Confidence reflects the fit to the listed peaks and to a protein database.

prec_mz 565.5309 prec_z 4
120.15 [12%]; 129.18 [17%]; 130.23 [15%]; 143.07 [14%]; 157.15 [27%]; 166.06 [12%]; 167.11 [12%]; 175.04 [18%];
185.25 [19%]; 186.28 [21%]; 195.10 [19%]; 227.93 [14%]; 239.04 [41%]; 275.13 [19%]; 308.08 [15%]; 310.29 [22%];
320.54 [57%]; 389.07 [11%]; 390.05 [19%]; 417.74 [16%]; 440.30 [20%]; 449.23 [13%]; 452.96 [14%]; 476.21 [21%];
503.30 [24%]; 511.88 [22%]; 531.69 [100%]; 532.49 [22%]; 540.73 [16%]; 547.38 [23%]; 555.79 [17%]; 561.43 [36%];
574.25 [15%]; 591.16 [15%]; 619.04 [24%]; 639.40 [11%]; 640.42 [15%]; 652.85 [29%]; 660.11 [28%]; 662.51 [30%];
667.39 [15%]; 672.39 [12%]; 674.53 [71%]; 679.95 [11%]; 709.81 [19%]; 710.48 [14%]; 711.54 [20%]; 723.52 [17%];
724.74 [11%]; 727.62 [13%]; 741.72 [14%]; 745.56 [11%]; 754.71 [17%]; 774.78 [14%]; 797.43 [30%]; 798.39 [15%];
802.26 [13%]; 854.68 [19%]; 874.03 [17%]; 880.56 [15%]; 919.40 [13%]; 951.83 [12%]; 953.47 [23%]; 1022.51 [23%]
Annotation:
531.69: y(14)+++
674.53: y(18)+++
320.54: y(6)++
239.04: b(2)
561.43: parent-H2O++++
662.51: b(17)+++
652.85: b(11)++
503.30: y(5)
310.29: b(3)
711.54: y(7)
390.05: y(4)
854.68: y(15)++
275.13: y(3)
667.39: b(6)
640.42: y(6)
120.15: immonium F
Sequence: THAIEDYRNFGIMAHIDAGK [99%]
Mods: none; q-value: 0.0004; Observed mass: 2258.094 Da; Order taken from the database: T1-H2, I4-E5, Y7-G11, I12-M13, A18-K20

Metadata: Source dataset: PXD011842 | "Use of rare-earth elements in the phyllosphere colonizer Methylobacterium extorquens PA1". Organism of origin: Methylorubrum extorquens PA1. The sample: strain: PA1; material: bacterial cells. The protein sample was treated with trypsin for digestion. Spectra were acquired by HCD fragmentation; the instrument was Orbitrap Fusion. Low-resolution MS/MS; allow 0.5 m/z on fragment masses.